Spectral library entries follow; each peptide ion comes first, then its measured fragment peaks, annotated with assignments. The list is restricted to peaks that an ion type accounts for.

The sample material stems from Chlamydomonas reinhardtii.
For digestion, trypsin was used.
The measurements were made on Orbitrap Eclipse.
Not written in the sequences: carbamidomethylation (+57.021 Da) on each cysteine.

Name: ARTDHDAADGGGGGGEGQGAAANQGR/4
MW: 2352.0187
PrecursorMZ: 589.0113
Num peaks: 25
186.09 18 int(GQ)
244.09 14 int(ADG)
308.66 15 y6(2+)
348.66 19 b6(2+)
384.18 15 b7(2+)
457.22 15 y4-17
474.24 30 y4
477.21 17 b9(2+)
494.54 20 b17(3+)
545.28 77 y5
556.23 79 b19(3+)
562.74 39 b12(2+)
584.51 20 p-18(4+)
591.25 24 b13(2+)
610.75 15 b14-18(2+)
616.32 71 y6
619.76 31 b14(2+)
648.27 54 b15(2+)
687.35 29 y7
712.79 63 b16(2+)
741.31 14 b17(2+)
744.37 100 y8
749.82 20 y18-17(2+)
833.84 25 b19(2+)
953.41 24 b9
Estimated probability: 99%

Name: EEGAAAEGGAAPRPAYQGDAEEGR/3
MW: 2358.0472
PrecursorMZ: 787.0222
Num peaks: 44
175.12 2 y1
200.10 3 int(GAA)
201.09 3 int(AE)
231.10 7 a2
232.14 4 y2
241.08 11 b2-18
258.11 3 int(EGA)
259.09 7 b2
271.14 2 int(GAAA)
272.12 3 int(AAE)
298.10 14 b3-18
316.11 5 b3
329.15 2 int(EGAA)
330.13 2 int(AEE)
359.16 2 a4
361.18 3 y3
369.14 31 b4-18
387.15 4 b4
440.18 30 b5-18
458.19 7 b5
511.21 14 b6-18
529.23 6 b6
561.26 11 y5
640.26 4 b7-18
658.27 6 b7
715.29 2 b8
723.34 26 y13(2+)
733.31 2 y7
754.30 2 b9-18
758.86 21 y14(2+)
781.02 6 p-18(3+)
794.38 9 y15(2+)
822.89 21 y16(2+)
843.35 2 b10
851.40 100 y17(2+)
906.91 5 y18-18(2+)
914.38 2 b11
915.92 82 y18(2+)
951.44 72 y19(2+)
986.96 49 y20(2+)
1022.48 6 y21(2+)
1041.98 2 y22-18(2+)
1050.99 30 y22(2+)
1192.52 4 y11
Estimated probability: 99%